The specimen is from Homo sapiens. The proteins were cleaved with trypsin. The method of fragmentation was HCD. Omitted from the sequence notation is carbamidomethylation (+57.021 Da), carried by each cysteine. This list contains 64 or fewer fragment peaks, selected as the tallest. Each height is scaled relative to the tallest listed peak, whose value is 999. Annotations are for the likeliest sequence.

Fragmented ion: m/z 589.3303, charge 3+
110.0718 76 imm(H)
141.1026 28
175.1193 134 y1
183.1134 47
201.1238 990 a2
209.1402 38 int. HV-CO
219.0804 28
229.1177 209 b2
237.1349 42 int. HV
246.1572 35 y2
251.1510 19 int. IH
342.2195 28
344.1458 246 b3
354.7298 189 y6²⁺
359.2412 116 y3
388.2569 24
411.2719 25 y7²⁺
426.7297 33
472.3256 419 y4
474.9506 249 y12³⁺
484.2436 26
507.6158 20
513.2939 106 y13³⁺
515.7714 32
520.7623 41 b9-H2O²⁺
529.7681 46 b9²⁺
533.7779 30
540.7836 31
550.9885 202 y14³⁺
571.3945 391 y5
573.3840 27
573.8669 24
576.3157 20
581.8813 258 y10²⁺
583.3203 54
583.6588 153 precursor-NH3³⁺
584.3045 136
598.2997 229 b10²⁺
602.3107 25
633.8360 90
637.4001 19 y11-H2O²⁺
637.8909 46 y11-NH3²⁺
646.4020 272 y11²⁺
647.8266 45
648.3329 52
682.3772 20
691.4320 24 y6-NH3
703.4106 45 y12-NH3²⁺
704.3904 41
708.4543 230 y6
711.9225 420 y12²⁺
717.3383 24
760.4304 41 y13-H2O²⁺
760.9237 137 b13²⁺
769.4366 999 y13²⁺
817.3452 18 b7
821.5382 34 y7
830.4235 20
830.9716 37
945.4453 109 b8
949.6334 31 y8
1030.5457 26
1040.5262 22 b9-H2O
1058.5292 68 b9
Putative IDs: {"DLDMEGRKIHVILAR": "99%"}
Modifications: none | Elemental formula: C76H132N24O22S | Calculated monoisotopic mass: 1764.9669 Da | Explained intensity: 87% | Protein match: Phosphatidylcholine transfer protein (PCTP, Q9UKL6) | Protein positions: 122-136 | Taxon: Homo sapiens | Observed mass: 1764.969 Da | Residues the ladder does not order: G6-R7